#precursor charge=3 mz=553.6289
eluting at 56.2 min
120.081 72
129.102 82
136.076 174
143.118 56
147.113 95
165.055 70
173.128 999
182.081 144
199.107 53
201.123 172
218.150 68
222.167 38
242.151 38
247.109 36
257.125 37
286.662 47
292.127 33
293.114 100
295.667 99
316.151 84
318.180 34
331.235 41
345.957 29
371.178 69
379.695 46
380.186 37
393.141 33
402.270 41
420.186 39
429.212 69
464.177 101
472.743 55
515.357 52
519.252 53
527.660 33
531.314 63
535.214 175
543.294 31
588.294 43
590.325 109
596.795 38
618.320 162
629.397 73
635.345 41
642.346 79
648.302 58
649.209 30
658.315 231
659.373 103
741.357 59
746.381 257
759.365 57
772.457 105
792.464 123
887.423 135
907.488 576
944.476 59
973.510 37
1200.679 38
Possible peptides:
#1 [Carbamidomethyl]-LRDTDTQLQEALAK	likely
Peak labels:
- 129.102: y1-H2O
- 143.118: a1
- 147.113: y1
- 201.123: y2-NH3
- 218.150: y2
- 331.235: y3
- 371.178: b6-H2O++
- 380.186: b6++
- 402.270: y4
- 531.314: y5
- 543.294: b4
- 642.346: y6-NH3
- 658.315: b5
- 659.373: y6
- 741.357: b6-H2O
- 759.365: b6
- 772.457: y7
- 887.423: b7

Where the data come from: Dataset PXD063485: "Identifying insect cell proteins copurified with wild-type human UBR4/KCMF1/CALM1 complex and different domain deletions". Biological source: Trichoplusia ni. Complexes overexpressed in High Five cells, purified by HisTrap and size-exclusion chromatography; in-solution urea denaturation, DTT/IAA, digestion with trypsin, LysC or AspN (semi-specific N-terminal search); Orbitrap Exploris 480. Conditions of this sample: strain: High Five cells; material: purified recombinant human UBR4/KCMF1/CALM1 complex with copurified insect proteins; extract: HisTrap affinity and size-exclusion purification. For digestion, trypsin was used. Fragmentation: HCD; instrument: Orbitrap Exploris 480.